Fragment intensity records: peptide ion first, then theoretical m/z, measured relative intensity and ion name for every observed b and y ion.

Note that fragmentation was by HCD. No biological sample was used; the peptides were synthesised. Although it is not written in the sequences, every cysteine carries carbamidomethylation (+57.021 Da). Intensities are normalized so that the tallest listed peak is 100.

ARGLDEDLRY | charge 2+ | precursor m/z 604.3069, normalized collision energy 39
182.081 27 y1
228.146 11 b2
285.167 3 b3
338.182 7 y2
398.251 4 b4
451.266 94 y3
513.278 44 b5
513.770 5 b9(2+)
566.293 4 y4
642.321 12 b6
695.336 10 y5
757.348 100 b7
810.363 8 y6
870.432 5 b8
923.447 4 y7
980.468 19 y8

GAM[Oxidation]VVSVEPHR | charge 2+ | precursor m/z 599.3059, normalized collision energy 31
129.066 2 b2
175.119 10 y1
276.101 64 b3
312.178 1 y2
375.170 28 b4
409.231 34 y3
474.238 7 b5
535.277 5 y9(2+)
538.273 16 y4
561.270 2 b6
570.795 1 y10(2+)
637.342 17 y5
724.374 100 y6
823.442 84 y7
922.510 40 y8

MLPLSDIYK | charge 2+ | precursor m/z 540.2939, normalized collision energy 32
147.113 5 y1
245.132 15 b2
310.176 4 y2
418.232 100 y7(2+)
423.260 5 y3
474.774 1 y8(2+)
538.287 2 y4
625.319 28 y5
738.403 18 y6
835.456 75 y7
948.540 2 y8

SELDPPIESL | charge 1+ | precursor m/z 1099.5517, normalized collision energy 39
132.102 8 y1
217.082 31 b2
219.134 8 y2
330.166 18 b3
348.177 8 y3
445.193 4 b4
461.261 2 y4
558.313 30 y5
639.298 7 b6
655.366 100 y6
752.383 5 b7
881.425 3 b8

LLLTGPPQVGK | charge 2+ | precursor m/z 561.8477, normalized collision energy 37
147.113 4 y1
204.134 15 y2
227.175 100 b2
303.203 12 y3
313.187 9 y6(2+)
340.259 6 b3
341.698 2 y7(2+)
392.222 2 y8(2+)
431.261 3 y4
441.307 3 b4
528.314 28 y5
625.367 74 y6
682.388 68 y7
783.436 63 y8
896.520 38 y9
1009.604 4 y10

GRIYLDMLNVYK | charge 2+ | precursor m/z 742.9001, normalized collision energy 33
147.113 31 y1
214.130 3 b2
310.176 59 y2
327.214 2 b3
409.245 9 y3
425.218 5 b7(2+)
481.760 7 b8(2+)
490.277 5 b4
523.287 6 y4
538.781 6 b9(2+)
588.316 6 b10(2+)
603.361 6 b5
718.388 51 b6
767.412 8 y6
849.429 60 b7
882.439 4 y7
962.513 38 b8
995.523 3 y8
1076.556 100 b9
1158.586 5 y9
1175.624 44 b10
1271.670 3 y10
1338.688 17 b11

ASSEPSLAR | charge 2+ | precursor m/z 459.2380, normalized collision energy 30
159.076 11 b2
175.119 8 y1
246.156 4 y2
272.166 29 y5(2+)
375.151 3 b4
446.272 8 y4
543.325 100 y5
672.367 9 y6
759.400 27 y7
846.432 5 y8